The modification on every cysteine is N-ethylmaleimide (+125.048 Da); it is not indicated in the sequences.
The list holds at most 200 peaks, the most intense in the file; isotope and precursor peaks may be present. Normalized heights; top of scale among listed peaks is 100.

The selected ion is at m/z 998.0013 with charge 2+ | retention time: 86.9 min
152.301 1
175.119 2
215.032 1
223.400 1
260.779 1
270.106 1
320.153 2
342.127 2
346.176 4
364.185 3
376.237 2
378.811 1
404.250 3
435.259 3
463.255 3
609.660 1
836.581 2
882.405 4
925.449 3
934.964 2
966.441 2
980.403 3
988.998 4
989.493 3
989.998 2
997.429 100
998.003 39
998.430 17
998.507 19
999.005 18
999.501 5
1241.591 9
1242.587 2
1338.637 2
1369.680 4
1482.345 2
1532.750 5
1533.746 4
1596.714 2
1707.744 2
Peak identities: 404.250 (y3 +KEK), 1241.591 (y10), 1369.680 (y11 +K), 1532.750 (y12 +Y), 364.185 (b3 +LSY), 463.255 (b4 +V), 346.176 (b3-H2O), 435.259 (a4), 988.998 (precursor-H2O++), 998.003 (precursor++), 989.493 (precursor-H2O++ isotope), 989.998 (precursor-H2O++ 2nd isotope), 998.507 (precursor++ isotope), 999.005 (precursor++ 2nd isotope), 999.501 (precursor++ 3rd isotope), 1242.587 (y10 isotope), 1533.746 (y12 isotope)
Best match: LSYVYKSETEYEVKEK - highly likely, 90%
Modified residues: none
Monoisotopic mass: 1993.9884 Da
Cleavages seen: 5 of 15
From protein: Isoleucine--tRNA ligase, cytoplasmic (IleRS, Q8MSW0)
Position in protein: 271-286
Taxon: Drosophila melanogaster
Precursor neutral mass: 1993.988 Da

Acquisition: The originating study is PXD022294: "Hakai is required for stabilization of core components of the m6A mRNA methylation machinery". The sample originates from Drosophila melanogaster. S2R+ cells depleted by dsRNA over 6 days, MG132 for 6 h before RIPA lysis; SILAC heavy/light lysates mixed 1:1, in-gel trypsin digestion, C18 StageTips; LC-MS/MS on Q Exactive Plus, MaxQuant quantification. Sample conditions: strain: S2R+; material: cells; genotype: control knockdown (lacZ dsRNA). Cleavage enzyme: trypsin. Instrument: Q Exactive Plus; fragmentation: HCD.